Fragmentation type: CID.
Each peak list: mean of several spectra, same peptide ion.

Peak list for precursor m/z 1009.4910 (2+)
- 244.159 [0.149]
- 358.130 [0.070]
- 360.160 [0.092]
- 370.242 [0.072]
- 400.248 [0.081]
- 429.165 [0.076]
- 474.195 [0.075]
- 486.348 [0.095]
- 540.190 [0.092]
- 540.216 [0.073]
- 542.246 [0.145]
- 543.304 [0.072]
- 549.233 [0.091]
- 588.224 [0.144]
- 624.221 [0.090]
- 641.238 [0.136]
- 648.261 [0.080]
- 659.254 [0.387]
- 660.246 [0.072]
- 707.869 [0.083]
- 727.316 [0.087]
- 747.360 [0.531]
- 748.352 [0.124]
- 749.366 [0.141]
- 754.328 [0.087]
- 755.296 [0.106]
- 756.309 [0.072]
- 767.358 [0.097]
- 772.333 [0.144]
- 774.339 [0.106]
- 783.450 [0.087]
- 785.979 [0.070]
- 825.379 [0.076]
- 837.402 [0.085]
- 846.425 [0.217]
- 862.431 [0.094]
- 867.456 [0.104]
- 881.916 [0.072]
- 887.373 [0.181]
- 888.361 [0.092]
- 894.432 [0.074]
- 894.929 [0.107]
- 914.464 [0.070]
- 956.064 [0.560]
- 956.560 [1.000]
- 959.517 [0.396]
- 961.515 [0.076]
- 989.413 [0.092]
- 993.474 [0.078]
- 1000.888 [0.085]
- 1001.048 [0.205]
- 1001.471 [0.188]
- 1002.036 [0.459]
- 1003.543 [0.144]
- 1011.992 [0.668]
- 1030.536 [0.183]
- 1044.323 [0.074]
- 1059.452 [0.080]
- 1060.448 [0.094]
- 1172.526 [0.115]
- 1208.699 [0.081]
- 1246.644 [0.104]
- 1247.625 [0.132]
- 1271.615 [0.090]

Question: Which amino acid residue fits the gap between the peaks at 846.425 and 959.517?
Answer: That is a gap of 113.092, so it matches leucine or isoleucine (L/I) (residue mass 113.084).

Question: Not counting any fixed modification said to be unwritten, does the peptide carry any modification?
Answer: Yes. Modification entry: oxidation on M14.

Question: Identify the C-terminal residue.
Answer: Lysine, written K.

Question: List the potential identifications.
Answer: TENQDAIDATIVGM(ox)LADPK, high, 98%

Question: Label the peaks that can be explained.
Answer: y2 (244.16), internal NQD (358.13), internal NQDA (429.17), y5 (543.30), b5 (588.22), b6-H2O (641.24), b6 (659.25), b6 M+1 (660.25), y7 (747.36), y7 M+1 (748.35), b7-H2O (754.33), b7-NH3 (755.30), b7-NH3 M+1 (756.31), b7 (772.33), y16²⁺ (837.40), y8 (846.43), y17-CH4SO²⁺ (862.43), b8 (887.37), y17²⁺ (894.43), y17²⁺ M+1 (894.93), y9 (959.52), b10 (1059.45), b10 M+1 (1060.45), b11 (1172.53), y12 (1246.64), b12 (1271.62)

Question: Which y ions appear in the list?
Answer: y2, y5, y7, y8, y9, y12, y16 and y17.